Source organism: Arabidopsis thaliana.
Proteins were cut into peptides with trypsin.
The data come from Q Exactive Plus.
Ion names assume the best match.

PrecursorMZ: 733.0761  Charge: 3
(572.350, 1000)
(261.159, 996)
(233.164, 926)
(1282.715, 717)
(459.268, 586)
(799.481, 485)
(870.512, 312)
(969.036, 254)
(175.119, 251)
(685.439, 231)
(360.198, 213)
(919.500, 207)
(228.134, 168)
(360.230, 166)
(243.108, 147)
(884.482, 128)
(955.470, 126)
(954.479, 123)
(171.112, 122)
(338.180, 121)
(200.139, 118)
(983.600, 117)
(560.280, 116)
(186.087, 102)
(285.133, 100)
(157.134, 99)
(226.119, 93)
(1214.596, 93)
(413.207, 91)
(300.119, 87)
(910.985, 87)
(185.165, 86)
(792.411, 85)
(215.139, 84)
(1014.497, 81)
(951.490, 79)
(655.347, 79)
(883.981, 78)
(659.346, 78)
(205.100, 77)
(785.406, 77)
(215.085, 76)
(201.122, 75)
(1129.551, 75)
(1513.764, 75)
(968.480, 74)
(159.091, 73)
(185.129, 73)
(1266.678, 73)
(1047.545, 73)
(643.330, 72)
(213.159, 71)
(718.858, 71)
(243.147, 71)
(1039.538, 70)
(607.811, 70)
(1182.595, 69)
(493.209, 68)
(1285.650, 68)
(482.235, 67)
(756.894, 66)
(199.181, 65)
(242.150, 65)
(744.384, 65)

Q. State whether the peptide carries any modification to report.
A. Modifications to report: none.

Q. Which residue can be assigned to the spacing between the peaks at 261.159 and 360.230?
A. They sit 99.071 apart, and that matches valine (V) (residue mass 99.068).

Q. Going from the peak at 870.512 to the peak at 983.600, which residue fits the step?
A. The gap amounts to 113.088; the matching residue is leucine or isoleucine (L/I) at residue mass 113.084.

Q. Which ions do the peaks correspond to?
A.
572.350: y5
261.159: b2
233.164: a2
1282.715: y12
459.268: y4
799.481: y7
870.512: y8
969.036: y18++
175.119: y1
685.439: y6
360.198: y3
919.500: b17++
228.134: int. NI
360.230: b3
243.108: int. NQ
884.482: y16++ iso1
171.112: int. VA
200.139: int. NI-CO
983.600: y9
186.087: int. AN
157.134: int. IA-CO
300.119: int. PSD
910.985: b17-NH3++
185.165: int. LV-CO
655.347: b6-H2O
883.981: y16++
185.129: int. IA
213.159: int. LV
243.147: b2-H2O
607.811: b11++
756.894: b14++

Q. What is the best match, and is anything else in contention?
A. LFVANQNKPSDIANILVANR, 99%